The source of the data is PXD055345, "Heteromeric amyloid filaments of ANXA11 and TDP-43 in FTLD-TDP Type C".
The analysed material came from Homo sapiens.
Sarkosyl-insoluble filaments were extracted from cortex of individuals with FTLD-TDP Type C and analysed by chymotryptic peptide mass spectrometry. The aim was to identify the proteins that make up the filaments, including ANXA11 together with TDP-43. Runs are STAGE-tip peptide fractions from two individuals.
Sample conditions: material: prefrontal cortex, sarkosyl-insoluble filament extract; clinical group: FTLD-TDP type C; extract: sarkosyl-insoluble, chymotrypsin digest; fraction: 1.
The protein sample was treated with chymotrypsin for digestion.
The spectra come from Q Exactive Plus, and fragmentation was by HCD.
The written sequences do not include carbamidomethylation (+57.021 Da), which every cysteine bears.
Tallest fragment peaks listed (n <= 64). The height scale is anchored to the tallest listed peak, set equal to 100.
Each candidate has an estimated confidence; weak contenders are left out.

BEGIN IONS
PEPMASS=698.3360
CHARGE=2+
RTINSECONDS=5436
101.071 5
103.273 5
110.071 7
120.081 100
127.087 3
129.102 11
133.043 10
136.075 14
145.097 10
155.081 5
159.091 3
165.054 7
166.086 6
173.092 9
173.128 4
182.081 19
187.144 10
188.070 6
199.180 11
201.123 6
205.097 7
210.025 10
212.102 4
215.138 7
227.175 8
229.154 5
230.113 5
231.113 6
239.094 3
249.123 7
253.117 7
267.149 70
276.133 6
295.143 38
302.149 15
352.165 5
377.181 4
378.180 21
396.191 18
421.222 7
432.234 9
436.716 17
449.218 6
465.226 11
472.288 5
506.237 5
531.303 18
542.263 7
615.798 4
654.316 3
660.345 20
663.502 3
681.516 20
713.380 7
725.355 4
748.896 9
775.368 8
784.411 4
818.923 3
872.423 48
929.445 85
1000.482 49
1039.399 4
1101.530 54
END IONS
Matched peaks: 205.097 = y(1) +W | 276.133 = y(2) +A | 432.234 = y(3) +R | 531.303 = y(4) +V | 660.345 = y(5) +E | 775.368 = y(6) +D | 872.423 = y(7) +P | 436.716 = y(7)++ | 929.445 = y(8) +G | 465.226 = y(8)++ | 1000.482 = y(9) +A | 1101.530 = y(10) +T | 295.143 = b(2) +FF | 396.191 = b(3) +T | 542.263 = y(10)-H2O++ | 615.798 = y(11)-H2O++ | 378.180 = b(3)-H2O | 449.218 = b(4)-H2O | 506.237 = b(5)-H2O | 267.149 = a(2) | 127.087 = int(GP-CO) | 145.097 = int(TA-CO) | 155.081 = int(GP) | 173.092 = int(TA) | 212.102 = int(TAG-H2O) | 230.113 = int(TAG) | 231.113 = int(FT-H2O) | 249.123 = int(FT) | 377.181 = int(FTAG) | 120.081 = immonium F | 159.091 = immonium W
Rank 1: FFTAGPDEVRAW
Reliability: near certain, 99%
PTMs: none; Elemental formula: C66H90N16O18; Monoisotopic mass: 1394.6619 Da; Mass error: -3.2 ppm; Explained intensity: 72%; Cleavages seen: 10 of 11; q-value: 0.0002; Protein: Obg-like ATPase 1 (OLA1, Q9NTK5); Location: 308-319; Taxon: Homo sapiens; Neutral mass: 1394.657 Da; Stretches of unproven order: none